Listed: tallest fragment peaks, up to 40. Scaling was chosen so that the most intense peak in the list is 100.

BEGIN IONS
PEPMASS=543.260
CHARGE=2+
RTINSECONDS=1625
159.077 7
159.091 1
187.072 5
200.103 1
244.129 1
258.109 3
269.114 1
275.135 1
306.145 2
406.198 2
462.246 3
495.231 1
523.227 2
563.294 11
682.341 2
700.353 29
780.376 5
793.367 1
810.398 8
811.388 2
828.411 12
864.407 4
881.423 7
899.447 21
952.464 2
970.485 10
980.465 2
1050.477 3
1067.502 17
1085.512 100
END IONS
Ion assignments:
m/z 306.145: y2 +TW
m/z 462.246: y3 +R
m/z 563.294: y4 +T
m/z 700.353: y5 +H
m/z 828.411: y6 +Q
m/z 899.447: y7 +A
m/z 970.485: y8 +A
m/z 187.072: b2 +DA
m/z 258.109: b3 +A
m/z 523.227: b5 +QH
m/z 780.376: b7 +TR
m/z 881.423: b8 +T
m/z 682.341: y5-H2O
m/z 810.398: y6-H2O
m/z 811.388: y6-NH3
m/z 406.198: y6-NH3^2
m/z 159.077: a2
m/z 495.231: a5
m/z 1085.512: precursor
m/z 200.103: int(AQ)
m/z 159.091: imm(W)
First choice: DAAQHTRTW
Est. probability: 99%
From protein: Dual E2 ubiquitin-conjugating enzyme/E3 ubiquitin-protein ligase BIRC6 (BIRC6, Q9NR09) | Residues: 1069-1077 | Taxon: Homo sapiens | Stretches of unproven order: none

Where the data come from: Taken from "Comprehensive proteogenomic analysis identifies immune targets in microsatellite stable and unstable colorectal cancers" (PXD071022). Sample: Homo sapiens. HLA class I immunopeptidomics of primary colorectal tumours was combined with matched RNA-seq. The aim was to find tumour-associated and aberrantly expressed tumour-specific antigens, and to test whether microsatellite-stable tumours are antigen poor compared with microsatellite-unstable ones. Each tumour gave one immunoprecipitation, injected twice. Conditions of this sample: material: primary tumor tissue (large intestine); clinical group: colorectal adenocarcinoma; extract: HLA class I peptides (W6/32 immunoprecipitation). Enzyme: none (no digestion step). Instrument | Orbitrap Ascend.